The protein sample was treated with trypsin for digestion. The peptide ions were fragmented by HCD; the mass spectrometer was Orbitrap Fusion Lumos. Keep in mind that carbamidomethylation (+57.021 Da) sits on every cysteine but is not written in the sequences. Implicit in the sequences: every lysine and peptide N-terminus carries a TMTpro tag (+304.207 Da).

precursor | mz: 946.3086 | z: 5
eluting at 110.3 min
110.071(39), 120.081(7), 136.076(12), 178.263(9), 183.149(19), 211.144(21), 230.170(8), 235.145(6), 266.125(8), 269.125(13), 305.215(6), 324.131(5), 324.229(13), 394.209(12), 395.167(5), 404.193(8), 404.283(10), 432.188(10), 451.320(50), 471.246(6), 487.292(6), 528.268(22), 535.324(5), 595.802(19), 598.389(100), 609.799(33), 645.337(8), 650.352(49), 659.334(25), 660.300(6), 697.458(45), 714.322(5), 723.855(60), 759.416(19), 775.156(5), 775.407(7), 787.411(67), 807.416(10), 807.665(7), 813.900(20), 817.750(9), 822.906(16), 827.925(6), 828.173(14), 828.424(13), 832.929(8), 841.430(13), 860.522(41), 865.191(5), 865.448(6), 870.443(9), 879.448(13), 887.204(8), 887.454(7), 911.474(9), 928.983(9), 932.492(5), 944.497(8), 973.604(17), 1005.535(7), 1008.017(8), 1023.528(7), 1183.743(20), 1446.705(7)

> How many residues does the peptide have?
37 amino acid residues.

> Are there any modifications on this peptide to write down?
No, none.

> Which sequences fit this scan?
VMDHPGNYVEPTIVTGLAHDAPIVHQETFAPILYVFK
Assignment confidence: 99%

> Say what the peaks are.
[(451.320, "y1"), (598.389, "y2"), (697.458, "y3"), (860.522, "y4"), (973.604, "y5"), (1183.743, "y7"), (404.283, "b1"), (535.324, "b2"), (650.352, "b3"), (787.411, "b4"), (394.209, "b4^2"), (471.246, "b6^2"), (528.268, "b7^2"), (609.799, "b8^2"), (659.334, "b9^2"), (1446.705, "b10"), (723.855, "b10^2"), (822.906, "b12^2"), (879.448, "b13^2"), (928.983, "b14^2"), (1008.017, "b16^2"), (817.750, "b20^3"), (841.430, "b21^3"), (911.474, "b23^3"), (944.497, "b24^3"), (813.900, "b12-18^2"), (870.443, "b13-18^2"), (759.416, "a4"), (183.149, "int(PI-28)"), (211.144, "int(PI)"), (266.125, "int(HQ)"), (269.125, "int(PGN)"), (324.131, "int(AHD)"), (324.229, "int(PIL)"), (395.167, "int(HQE)"), (432.188, "int(PGNY)"), (487.292, "int(PILY)"), (660.300, "int(PGNYVE)"), (110.071, "Imm-H"), (120.081, "Imm-F"), (136.076, "Imm-Y"), (305.215, "whole tag")]

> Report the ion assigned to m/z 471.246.
At m/z 471.246: b6^2, corresponding to the first 6 residues (VMDHPG), charge 2+.